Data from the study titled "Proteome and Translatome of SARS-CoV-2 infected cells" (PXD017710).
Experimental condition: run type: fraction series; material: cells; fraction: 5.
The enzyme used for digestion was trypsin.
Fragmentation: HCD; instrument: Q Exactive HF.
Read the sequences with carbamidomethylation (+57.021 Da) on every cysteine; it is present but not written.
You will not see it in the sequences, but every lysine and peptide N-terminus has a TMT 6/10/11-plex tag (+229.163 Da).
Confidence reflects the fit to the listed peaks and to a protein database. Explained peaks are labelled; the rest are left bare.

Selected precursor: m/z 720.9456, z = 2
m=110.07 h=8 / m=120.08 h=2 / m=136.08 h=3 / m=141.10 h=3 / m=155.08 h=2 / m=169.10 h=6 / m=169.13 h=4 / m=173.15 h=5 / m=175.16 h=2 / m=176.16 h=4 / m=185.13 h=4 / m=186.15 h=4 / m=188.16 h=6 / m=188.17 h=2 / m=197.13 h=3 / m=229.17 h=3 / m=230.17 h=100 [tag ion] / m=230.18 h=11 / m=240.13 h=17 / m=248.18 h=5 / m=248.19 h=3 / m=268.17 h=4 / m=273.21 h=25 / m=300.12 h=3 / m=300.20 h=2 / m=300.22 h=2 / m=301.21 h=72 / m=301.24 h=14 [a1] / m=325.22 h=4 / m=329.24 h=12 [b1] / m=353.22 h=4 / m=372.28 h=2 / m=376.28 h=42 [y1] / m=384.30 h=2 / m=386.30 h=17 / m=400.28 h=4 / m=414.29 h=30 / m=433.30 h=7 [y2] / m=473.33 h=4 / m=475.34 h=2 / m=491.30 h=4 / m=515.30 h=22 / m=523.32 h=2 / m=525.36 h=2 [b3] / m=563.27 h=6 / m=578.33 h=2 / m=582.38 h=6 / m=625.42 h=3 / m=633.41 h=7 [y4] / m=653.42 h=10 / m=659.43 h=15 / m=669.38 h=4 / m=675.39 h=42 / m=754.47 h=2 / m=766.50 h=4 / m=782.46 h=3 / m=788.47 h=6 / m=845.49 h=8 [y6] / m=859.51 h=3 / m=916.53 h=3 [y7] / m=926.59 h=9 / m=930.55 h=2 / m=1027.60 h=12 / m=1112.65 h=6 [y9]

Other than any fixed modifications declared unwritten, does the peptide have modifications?
The answer is no.

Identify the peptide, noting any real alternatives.
VPVAPDSIGK
Confidence: probable
Probable second peptide in the scan: AVDPGLPSVK (2+), giving b2 400.28, y2 475.34, b3 515.30, y4 659.43, b5 669.38, b6 782.46, y7 926.59